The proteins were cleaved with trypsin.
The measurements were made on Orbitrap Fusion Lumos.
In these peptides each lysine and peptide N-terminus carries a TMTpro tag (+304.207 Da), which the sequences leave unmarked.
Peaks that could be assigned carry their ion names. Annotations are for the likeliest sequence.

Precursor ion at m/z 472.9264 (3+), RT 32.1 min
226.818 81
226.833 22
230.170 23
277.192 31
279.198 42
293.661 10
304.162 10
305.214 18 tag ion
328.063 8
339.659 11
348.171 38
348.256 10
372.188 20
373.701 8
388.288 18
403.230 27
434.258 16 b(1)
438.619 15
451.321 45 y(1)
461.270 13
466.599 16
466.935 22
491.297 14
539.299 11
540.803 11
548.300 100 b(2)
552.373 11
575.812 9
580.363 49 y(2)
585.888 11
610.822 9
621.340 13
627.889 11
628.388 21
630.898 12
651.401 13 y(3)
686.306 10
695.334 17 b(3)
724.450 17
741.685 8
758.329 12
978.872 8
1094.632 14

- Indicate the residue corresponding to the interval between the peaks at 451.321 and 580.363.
  gap=129.042; residue=glutamate (E); residue mass=129.043

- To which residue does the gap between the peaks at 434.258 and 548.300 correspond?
  The difference is 114.042, which corresponds to asparagine (N), residue mass 114.043.

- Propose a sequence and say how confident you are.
  ENM(ox)AAEK
P(correct): 99%
Alternative assignments: -